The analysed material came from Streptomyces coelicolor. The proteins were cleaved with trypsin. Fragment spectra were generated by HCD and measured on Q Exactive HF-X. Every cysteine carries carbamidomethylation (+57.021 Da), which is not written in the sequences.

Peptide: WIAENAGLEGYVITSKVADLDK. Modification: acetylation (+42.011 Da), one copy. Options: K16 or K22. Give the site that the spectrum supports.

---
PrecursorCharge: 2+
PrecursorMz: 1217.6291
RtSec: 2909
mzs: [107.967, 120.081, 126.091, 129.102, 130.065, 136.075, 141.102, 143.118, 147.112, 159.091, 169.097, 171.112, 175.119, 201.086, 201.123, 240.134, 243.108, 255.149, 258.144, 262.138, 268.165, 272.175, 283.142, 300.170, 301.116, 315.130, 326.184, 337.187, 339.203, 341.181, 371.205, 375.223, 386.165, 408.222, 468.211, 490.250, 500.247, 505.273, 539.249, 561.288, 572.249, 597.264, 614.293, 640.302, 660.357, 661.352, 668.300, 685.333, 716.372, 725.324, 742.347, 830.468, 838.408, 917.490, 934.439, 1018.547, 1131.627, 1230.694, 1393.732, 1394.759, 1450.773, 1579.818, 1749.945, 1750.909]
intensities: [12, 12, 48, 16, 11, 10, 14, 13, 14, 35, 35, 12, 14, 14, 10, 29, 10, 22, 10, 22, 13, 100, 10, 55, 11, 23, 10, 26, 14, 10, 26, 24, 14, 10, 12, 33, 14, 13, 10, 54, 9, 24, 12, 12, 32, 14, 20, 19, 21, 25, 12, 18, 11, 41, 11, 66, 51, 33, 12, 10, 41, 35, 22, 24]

ion(s): y4 at 490.250, y5 at 561.288 and y6 at 660.357 | fits: K16 | does not fit: K22. Localized to K16: WIAENAGLEGYVITSK(ac)VADLDK.

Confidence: 99%
Peak annotations:
272.175,a2
1018.547,y9
300.170,b2
561.288,y5
1131.627,y10
126.091,imm. K(ac)-NH3
917.490,y8
1450.773,y13
159.091,imm. W
1579.818,y14
1230.694,y11
490.250,y4
660.357,y6
240.134,SK(ac)-H2O internal
371.205,b3
725.324,b7-NH3
375.223,y3
597.264,b5-NH3
315.130,AEN internal
262.138,y2
1749.945,y16
668.300,b6-NH3
685.333,b6
830.468,y7
129.102,y1-H2O
147.112,y1
386.165,AENA internal
500.247,b4
201.086,AE internal
143.118,imm. K(ac)
742.347,b7
1393.732,y12
171.112,GL internal
614.293,b5
838.408,b8-NH3
243.108,NAG internal
258.144,SK(ac) internal
136.075,imm. Y